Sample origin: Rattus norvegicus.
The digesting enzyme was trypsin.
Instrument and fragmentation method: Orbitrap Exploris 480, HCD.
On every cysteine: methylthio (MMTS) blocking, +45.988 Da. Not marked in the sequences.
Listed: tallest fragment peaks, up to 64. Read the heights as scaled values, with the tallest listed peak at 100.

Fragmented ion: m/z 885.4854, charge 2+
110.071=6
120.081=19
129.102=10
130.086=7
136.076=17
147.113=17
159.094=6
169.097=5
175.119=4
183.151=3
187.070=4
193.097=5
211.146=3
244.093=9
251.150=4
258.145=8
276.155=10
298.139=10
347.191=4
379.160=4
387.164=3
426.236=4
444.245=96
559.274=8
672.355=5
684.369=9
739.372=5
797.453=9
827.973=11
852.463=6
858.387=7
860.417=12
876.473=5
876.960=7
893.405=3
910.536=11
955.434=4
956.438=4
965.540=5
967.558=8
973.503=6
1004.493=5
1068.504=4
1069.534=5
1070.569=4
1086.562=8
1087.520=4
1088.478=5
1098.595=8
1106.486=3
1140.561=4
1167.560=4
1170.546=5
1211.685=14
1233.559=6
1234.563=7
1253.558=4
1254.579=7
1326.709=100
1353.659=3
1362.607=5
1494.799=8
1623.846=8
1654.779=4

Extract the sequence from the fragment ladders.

Precursor: m/z 885.4854; charge: 2+; neutral mass: 1768.956 Da.

y ladder, starting at 19.018 for water plus a proton, read from the C-terminus:
y1 147.113: +128.095 = K
y2 276.155: +129.042 = E
y3 347.191: +71.036 = A
y4 444.245: +97.054 = P
y5 559.274: +115.029 = D
y6 672.355: +113.081 = L/I
y8 860.417: +188.062 = a gap (could be G + M, or S + T, in either order)
y9 973.503: +113.086 = L/I
Difference between MH+ and the last y ion: 796.46 = a gap, left open

Take a proton (1.007) as the start and read the b series from the N-terminus:
b(n) 387.164: +386.157 = a gap, left open
b(n) 684.369: +297.205 = a gap, left open
b(n) 797.453: +113.084 = L/I
b(n) 910.536: +113.083 = L/I
b(n) 967.558: +57.022 = G
b(n) 1098.595: +131.037 = M
b(n) 1211.685: +113.090 = L/I
b(n) 1326.709: +115.024 = D
b(n) 1494.799: +168.090 = a gap (could be A + P, in either order)
b(n) 1623.846: +129.047 = E
Delta (MH+ - H2O - last b): 128.11 = K

What the steps support is (386.157 Da)(297.205 Da)LLGMLDPAEK; they leave the rest open. Any L could be I.

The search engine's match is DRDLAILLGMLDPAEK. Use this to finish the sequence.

386.157 Da is DRD, whose residues add up to 386.155.
297.205 Da is LAI, whose residues add up to 297.205.
The peptide's calculated mass is 1768.939 Da.

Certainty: 0.90
Interpreted peaks: 129.102: y1-H2O, 130.086: y1-NH3, 147.113: y1, 169.097: int. PA, 258.145: y2-H2O, 276.155: y2, 298.139: int. PAE, 347.191: y3, 387.164: b3, 426.236: y4-H2O, 444.245: y4, 559.274: y5, 672.355: y6, 684.369: b6, 797.453: b7, 827.973: y15(2+), 860.417: y8, 876.473: precursor-H2O(2+), 876.960: precursor-NH3(2+), 910.536: b8, 967.558: b9, 973.503: y9, 1098.595: b10, 1211.685: b11, 1326.709: b12, 1494.799: b14, 1623.846: b15